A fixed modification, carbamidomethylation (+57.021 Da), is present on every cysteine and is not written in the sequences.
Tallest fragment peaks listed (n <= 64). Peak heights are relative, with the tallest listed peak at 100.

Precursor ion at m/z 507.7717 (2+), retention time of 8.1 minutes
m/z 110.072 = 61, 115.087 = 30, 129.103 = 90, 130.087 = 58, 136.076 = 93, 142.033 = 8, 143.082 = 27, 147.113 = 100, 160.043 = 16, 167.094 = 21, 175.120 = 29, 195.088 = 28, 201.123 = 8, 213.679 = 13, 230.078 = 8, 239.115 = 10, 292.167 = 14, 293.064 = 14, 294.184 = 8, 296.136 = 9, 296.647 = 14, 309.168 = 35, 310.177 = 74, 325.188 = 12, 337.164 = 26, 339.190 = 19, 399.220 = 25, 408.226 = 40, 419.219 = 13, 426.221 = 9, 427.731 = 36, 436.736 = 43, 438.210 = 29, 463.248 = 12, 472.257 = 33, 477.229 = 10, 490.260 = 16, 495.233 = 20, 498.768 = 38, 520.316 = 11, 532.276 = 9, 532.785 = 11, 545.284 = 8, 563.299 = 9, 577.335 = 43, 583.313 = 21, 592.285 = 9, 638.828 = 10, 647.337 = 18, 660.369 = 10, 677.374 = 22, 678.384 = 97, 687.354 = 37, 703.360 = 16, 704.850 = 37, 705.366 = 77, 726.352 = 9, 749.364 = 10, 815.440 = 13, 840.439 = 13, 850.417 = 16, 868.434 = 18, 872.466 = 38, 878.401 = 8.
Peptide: AAGHTGPLYK (prob. 99%)
PTMs: none
Precursor mass error: -0.6 ppm
Explained intensity: 80%
Order not shown by the fragments: none
Assignments:
110.07 → Imm-H
115.09 → a2
129.10 → y1-H2O
130.09 → y1-NH3
136.08 → Imm-Y
143.08 → b2
147.11 → y1
167.09 → GH-CO internal
195.09 → GH internal
239.12 → b6-H2O^2
292.17 → y2-H2O
296.14 → GHT internal
296.65 → b7^2
309.17 → a4
310.18 → y2
337.16 → b4
399.22 → y7-H2O^2
408.23 → y7^2
427.73 → y8-H2O^2
436.74 → y8^2
438.21 → b5
463.25 → y9-H2O^2
472.26 → y9^2
495.23 → b6
498.77 → prec-H2O^2
520.32 → y4
577.34 → y5
592.29 → b7
660.37 → y6-H2O
677.37 → a8
678.38 → y6
687.35 → b8-H2O
705.37 → b8
815.44 → y7
840.44 → a9
850.42 → b9-H2O
868.43 → b9
872.47 → y8

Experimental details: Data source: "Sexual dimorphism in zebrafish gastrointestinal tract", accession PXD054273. Source organism: Danio rerio. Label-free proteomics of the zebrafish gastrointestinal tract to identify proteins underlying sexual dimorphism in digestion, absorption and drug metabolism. Sample conditions: material: gastrointestinal tract. Digestion: trypsin. Instrument and fragmentation method: Q Exactive HF, HCD.